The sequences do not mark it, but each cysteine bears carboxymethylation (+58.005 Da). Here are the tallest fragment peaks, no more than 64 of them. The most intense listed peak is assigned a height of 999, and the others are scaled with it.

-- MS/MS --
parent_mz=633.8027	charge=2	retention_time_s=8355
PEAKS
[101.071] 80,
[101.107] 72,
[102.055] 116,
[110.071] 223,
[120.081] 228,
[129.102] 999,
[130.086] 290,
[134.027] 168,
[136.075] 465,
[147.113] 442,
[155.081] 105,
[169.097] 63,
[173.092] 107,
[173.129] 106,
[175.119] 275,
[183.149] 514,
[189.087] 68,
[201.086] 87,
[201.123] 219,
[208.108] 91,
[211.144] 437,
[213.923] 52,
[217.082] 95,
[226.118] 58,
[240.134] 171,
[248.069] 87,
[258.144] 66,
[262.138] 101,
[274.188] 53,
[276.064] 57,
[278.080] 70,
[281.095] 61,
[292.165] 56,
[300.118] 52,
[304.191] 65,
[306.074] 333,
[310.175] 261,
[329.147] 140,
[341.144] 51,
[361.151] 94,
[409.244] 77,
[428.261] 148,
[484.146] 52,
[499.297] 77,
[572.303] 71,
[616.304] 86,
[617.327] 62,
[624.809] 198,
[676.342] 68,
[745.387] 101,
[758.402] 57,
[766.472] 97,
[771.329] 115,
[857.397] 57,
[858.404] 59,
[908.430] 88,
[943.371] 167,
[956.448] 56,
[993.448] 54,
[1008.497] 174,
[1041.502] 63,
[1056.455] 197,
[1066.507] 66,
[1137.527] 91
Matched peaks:
175.12: y1
617.33: y5
745.39: y6
908.43: y7
1066.51: y9
201.09: b2
341.14: b4-H2O
102.06: a1
173.09: a2
101.07: imm(Q)
136.08: imm(Y)
Top candidate: EAASYQEALER [0.99]
Modified residues: none | Formula: C53H83N15O21 | Calculated monoisotopic mass: 1265.5888 Da | Mass error: +1.6 ppm | Intensity explained: 16% | Measured neutral mass: 1265.591 Da | Order taken from the database: E1-A2, A3-S4, E7-E10

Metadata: The study covers Callithrix jacchus and Mus musculus. Sample conditions: health: normal; time: adult; extract: postsynaptic density fraction. Protein cleavage by trypsin. Data were collected with HCD fragmentation on Q Exactive HF-X.